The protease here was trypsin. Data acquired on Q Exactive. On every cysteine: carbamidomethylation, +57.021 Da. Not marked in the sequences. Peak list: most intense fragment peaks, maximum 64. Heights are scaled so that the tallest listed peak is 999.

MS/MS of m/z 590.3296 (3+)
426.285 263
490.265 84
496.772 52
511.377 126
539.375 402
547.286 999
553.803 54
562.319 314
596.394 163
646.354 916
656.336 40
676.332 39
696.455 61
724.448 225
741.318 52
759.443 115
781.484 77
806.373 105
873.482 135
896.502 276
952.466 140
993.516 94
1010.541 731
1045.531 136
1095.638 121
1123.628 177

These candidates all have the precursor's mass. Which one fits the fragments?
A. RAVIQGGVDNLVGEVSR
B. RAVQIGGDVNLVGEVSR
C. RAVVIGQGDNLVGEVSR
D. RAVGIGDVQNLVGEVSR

C. For the b and y ions, the match counts are 9 for A, 9 for B, 14 for C and 9 for D.

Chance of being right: 0.99
Interpreted peaks: 547.286 (y5), 646.354 (y6), 1010.541 (b10), 539.375 (b5), 562.319 (b11²⁺), 896.502 (b9), 426.285 (b4), 724.448 (b7), 1123.628 (b11), 596.394 (b6), 1045.531 (y10), 873.482 (y8), 511.377 (a5), 1095.638 (a11), 759.443 (y7), 993.516 (b10-NH3), 490.265 (y4), 781.484 (b8), 696.455 (a7), 553.803 (b11-NH3²⁺), 496.772 (b10-H2O²⁺)